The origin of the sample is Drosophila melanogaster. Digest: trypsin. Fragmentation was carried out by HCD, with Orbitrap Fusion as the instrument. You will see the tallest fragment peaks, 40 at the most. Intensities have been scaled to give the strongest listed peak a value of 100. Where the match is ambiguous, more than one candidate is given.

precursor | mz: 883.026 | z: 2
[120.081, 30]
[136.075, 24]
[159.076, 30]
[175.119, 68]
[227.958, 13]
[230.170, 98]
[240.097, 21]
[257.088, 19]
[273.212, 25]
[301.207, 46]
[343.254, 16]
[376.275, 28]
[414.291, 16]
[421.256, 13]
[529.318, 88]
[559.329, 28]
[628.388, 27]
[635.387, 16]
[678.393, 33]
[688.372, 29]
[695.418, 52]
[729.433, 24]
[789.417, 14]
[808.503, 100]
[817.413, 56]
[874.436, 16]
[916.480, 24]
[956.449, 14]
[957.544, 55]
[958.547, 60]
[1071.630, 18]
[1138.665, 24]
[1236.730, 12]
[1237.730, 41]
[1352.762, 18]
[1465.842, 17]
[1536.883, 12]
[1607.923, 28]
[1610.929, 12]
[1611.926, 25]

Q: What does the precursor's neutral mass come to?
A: 1764.037 Da; that is (m/z − 1.00728) times 2.

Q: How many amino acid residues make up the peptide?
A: 15 residues.

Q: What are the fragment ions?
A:
y1 +R: 175.119
y7: 695.418
y8 +L: 808.503
y12: 1236.730
b1 +[TMT6plex]-A: 301.207
b2 +L: 414.291
b3 +D: 529.318
b4 +V: 628.388
b5 +T: 729.433
b7 +ID: 957.544
y7-NH3: 678.393
a1: 273.212
intact tag: 230.170
b7 13C: 958.547

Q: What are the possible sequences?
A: [TMT6plex]-ALDVTIDLPPLGGVR
ID confidence: confident, 99%